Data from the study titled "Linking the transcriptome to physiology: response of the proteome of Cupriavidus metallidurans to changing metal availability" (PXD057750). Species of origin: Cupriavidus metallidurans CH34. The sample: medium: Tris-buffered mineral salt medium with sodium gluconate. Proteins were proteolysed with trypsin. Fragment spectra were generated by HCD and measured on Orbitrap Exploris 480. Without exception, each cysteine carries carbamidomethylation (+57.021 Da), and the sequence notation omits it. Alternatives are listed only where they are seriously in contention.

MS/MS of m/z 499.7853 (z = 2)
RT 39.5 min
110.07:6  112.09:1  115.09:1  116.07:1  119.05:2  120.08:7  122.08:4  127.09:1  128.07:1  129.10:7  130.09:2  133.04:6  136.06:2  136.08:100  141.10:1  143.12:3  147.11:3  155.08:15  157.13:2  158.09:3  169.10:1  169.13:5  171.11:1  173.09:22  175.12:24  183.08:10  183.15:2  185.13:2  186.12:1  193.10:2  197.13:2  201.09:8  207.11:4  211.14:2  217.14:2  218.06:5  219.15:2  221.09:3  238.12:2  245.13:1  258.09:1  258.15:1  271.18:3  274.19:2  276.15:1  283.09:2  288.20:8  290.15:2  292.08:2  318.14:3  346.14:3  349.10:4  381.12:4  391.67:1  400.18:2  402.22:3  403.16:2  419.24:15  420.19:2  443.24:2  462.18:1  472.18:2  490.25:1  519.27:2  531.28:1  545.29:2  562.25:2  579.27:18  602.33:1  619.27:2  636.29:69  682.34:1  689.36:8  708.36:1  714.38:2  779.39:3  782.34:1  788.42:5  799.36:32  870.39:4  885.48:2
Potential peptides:
  LPVSAQEVR, highly likely
Modifications: none
Precursor mass error: +0.4 ppm
Matched intensity: 11%
Stretches of unproven order: Q6-E7
Peak annotations: 175.12 -> y1, 274.19 -> y2, 531.28 -> y4, 602.33 -> y5, 689.36 -> y6, 788.42 -> y7, 885.48 -> y8, 443.24 -> y8²⁺, 211.14 -> b2, 158.09 -> y1-NH3, 708.36 -> b7-NH3, 183.15 -> a2, 112.09 -> imm. R-NH3
Another precursor seems to contribute: EAYGCMIR/2 at m/z 500.22, with 201.09 -> b2, 288.20 -> y2, 419.24 -> y3, 579.27 -> y4, 636.29 -> y5, 799.36 -> y6, 870.39 -> y7